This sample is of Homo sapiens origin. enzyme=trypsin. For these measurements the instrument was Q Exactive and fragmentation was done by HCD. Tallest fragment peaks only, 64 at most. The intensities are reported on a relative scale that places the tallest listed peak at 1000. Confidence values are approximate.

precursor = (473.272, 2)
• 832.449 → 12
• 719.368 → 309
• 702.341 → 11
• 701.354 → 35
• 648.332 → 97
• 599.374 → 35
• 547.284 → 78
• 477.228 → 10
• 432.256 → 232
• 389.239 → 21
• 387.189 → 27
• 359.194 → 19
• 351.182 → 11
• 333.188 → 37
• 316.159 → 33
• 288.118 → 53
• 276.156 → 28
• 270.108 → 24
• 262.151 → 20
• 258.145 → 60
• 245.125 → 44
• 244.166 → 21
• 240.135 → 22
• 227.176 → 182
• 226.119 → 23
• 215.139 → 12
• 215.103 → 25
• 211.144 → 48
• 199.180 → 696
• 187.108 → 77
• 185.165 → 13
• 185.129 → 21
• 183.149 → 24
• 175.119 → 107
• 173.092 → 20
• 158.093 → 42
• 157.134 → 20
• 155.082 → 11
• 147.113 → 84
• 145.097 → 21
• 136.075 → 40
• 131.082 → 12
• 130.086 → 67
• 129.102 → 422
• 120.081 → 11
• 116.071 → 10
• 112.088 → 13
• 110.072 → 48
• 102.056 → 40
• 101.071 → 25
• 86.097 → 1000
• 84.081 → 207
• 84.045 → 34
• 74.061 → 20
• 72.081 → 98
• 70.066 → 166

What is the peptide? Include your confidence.
LIATDVASR - high

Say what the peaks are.
175.119,y1
262.151,y2
333.188,y3
432.256,y4
547.284,y5
648.332,y6
719.368,y7
832.449,y8
227.176,b2
158.093,y1-NH3
245.125,y2-NH3
316.159,y3-NH3
701.354,y7-H2O
702.341,y7-NH3
351.182,y7-H2O²⁺
199.180,a2
145.097,internal-AT-CO
155.082,internal-AT-H2O
157.134,internal-IA-CO
173.092,internal-AT
185.129,internal-IA
187.108,internal-DV-CO
215.103,internal-DV
240.135,internal-VAS-H2O
258.145,internal-VAS
270.108,internal-ATD-H2O
288.118,internal-ATD
387.189,internal-ATDV
72.081,imm(V)
74.061,imm(T)
86.097,imm(L/I)
112.088,imm(R-NH3)

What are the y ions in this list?
y1, y2, y3, y4, y5, y6, y7 and y8.

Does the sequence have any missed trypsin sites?
Zero missed sites.